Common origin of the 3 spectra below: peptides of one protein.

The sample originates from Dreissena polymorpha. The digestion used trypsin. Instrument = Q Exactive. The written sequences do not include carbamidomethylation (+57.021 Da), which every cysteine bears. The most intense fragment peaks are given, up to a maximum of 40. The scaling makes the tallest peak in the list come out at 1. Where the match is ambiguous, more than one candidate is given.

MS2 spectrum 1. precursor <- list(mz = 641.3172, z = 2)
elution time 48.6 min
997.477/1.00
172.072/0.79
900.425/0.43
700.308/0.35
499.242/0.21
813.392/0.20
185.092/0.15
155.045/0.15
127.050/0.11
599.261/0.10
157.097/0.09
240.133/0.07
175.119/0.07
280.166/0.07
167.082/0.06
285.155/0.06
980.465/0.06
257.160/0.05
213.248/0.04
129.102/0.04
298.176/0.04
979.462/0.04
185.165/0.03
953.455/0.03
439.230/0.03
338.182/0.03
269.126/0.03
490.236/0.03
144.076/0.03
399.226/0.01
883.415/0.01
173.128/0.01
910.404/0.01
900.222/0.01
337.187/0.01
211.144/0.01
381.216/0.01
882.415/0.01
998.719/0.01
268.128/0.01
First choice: GNLPSITCTYR
Estimated probability: 99%
What each peak is:
175.12: y1
338.18: y2
439.23: y3
599.26: y4
700.31: y5
813.39: y6
900.43: y7
997.48: y8
499.24: y8²⁺
172.07: b2
285.16: b3
882.42: y7-H2O
979.46: y8-H2O
490.24: y8-H2O²⁺
155.05: b2-NH3
268.13: b3-NH3
144.08: a2
257.16: a3
157.10: internal-PS-CO
167.08: internal-PS-H2O
185.09: internal-PS
211.14: internal-LP
280.17: internal-LPS-H2O
298.18: internal-LPS
399.23: internal-PSIT

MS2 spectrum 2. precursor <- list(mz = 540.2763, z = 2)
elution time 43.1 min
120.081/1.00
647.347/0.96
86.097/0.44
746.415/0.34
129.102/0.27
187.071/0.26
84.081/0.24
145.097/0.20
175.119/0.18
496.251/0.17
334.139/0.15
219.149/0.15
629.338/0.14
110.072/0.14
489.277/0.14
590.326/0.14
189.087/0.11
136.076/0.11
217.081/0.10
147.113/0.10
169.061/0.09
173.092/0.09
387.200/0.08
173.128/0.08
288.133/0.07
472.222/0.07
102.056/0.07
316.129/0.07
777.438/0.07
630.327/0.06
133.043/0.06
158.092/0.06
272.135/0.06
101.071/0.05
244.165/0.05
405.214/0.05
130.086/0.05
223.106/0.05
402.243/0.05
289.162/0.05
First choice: EGFVGTSLNR
Estimated probability: 99%
What each peak is:
175.12: y1
289.16: y2
402.24: y3
489.28: y4
590.33: y5
647.35: y6
746.42: y7
187.07: b2
334.14: b3
158.09: y1-NH3
272.14: y2-NH3
629.34: y6-H2O
630.33: y6-NH3
169.06: b2-H2O
316.13: b3-H2O
472.22: b5-H2O
102.06: a1
189.09: internal-TS
405.21: internal-FVGT
86.10: imm(L/I)
120.08: imm(F)

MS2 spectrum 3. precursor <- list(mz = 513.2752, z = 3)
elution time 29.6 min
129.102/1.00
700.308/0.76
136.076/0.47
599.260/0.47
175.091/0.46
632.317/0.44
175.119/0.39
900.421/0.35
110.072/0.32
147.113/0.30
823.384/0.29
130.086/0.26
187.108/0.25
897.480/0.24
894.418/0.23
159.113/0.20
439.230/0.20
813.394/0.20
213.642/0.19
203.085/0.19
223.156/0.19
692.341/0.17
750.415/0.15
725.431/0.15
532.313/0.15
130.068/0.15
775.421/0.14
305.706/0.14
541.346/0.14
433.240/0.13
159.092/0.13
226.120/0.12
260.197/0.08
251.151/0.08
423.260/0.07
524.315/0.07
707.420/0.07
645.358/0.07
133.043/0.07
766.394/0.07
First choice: KKGNLPSITCTYR
Estimated probability: 99%
What each peak is:
175.12: y1
439.23: y3
599.26: y4
700.31: y5
813.39: y6
900.42: y7
129.10: b2²⁺
541.35: b5
725.43: b7
632.32: y11-H2O²⁺
524.32: b5-NH3
707.42: b7-H2O
133.04: imm(C(cam))
136.08: imm(Y)
Likely co-fragmented peptide: MAMCVNTAK, charge 2, m/z 513.23; its peaks: y1 147.11, b2 203.09, y4 433.24, y6 692.34, y7 823.38, y8 894.42

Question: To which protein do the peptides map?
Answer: Secreted protein (DPMN_123999, A0A9D4GVC5).

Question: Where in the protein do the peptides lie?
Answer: EGFVGTSLNR (42-51), KKGNLPSITCTYR (59-71), GNLPSITCTYR (61-71).

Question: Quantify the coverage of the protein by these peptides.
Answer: 23 of 144 residues, which is 16%.